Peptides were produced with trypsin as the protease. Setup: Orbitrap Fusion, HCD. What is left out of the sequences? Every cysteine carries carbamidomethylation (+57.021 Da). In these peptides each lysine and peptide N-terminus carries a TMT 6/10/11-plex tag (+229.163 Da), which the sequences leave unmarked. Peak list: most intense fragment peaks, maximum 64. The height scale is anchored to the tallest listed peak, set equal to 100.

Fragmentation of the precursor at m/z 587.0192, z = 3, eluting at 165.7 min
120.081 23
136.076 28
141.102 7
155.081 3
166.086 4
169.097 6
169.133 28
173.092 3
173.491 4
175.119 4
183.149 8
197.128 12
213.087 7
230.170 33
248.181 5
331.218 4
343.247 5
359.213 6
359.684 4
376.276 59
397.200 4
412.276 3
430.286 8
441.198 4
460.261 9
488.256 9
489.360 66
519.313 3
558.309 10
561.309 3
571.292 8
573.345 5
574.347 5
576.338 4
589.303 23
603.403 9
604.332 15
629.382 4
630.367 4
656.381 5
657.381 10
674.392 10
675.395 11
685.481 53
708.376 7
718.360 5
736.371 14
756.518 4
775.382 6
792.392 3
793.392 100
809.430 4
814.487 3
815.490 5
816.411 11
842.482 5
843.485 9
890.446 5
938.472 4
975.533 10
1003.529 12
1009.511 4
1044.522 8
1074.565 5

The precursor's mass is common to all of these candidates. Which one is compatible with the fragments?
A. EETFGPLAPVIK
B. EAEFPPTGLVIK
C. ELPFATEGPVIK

Candidate A.

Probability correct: 99%
Fragment assignments:
* 793.392 = b5
* 489.360 = y2
* 376.276 = y1
* 685.481 = y4
* 230.170 = whole tag
* 169.133 = PV-CO internal
* 589.303 = b3
* 120.081 = imm F
* 736.371 = b4
* 1003.529 = b7
* 197.128 = PV internal
* 975.533 = a7
* 488.256 = b2
* 460.261 = a2
* 571.292 = b3-H2O
* 141.102 = AP-CO internal
* 708.376 = a4
* 169.097 = AP internal
* 359.213 = b1
* 775.382 = b5-H2O
* 1074.565 = b8
* 343.247 = y4²⁺
* 718.360 = b4-H2O
* 890.446 = b6
* 331.218 = a1
* 756.518 = y5
* 561.309 = a3
* 155.081 = GP internal